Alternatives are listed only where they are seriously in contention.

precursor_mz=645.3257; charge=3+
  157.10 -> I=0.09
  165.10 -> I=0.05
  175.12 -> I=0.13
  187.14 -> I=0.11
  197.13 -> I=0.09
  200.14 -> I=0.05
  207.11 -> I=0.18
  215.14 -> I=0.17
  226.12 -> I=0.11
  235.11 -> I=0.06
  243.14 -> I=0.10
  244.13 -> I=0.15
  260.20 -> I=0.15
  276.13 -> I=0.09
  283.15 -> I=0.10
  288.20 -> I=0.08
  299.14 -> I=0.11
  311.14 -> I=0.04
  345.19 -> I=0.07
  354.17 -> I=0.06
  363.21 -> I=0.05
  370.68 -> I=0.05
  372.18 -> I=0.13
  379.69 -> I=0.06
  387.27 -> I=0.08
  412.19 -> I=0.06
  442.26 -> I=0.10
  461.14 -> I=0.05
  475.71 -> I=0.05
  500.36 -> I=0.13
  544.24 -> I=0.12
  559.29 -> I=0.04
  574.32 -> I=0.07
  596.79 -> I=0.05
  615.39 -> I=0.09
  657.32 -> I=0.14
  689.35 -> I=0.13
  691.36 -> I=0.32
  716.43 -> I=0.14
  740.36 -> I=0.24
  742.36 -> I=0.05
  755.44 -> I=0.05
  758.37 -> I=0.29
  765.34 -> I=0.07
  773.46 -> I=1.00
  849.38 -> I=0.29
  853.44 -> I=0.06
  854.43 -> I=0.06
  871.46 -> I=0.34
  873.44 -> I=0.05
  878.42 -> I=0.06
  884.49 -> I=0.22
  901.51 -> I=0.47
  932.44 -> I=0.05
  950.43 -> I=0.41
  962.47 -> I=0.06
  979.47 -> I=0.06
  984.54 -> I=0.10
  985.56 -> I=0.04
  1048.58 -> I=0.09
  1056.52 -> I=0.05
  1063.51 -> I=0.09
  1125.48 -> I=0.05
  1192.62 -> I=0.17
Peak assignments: 260.20: y2; 574.32: y5; 689.35: y6; 849.38: y7; 950.43: y8; 475.71: y8++; 1063.51: y9; 244.13: b2; 544.24: b5; 657.32: b6; 758.37: b7; 379.69: b7++; 871.46: b8; 984.54: b9; 226.12: b2-H2O; 740.36: b7-H2O; 370.68: b7-H2O++; 853.44: b8-H2O; 854.43: b8-NH3; 461.14: C[+57.0215]DNA internal
Best candidate: KDGNELTLLTC[+57.0215]DNAEIK, probability 99%
Intensity explained: 36%
Stretches of unproven order: K1-D2, G3-E5, N13-E15, I16-K17

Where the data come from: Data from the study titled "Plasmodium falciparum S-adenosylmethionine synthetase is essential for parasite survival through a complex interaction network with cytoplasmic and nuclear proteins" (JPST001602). The sample: organism: Plasmodium falciparum; strain: NF54; extract: streptavidin pull-down of biotinylated proteins; method: nanoLC-MS/MS Orbitrap Exploris 480 DDA positive mode. The proteins underwent trypsin digestion. Fragmentation was carried out by HCD.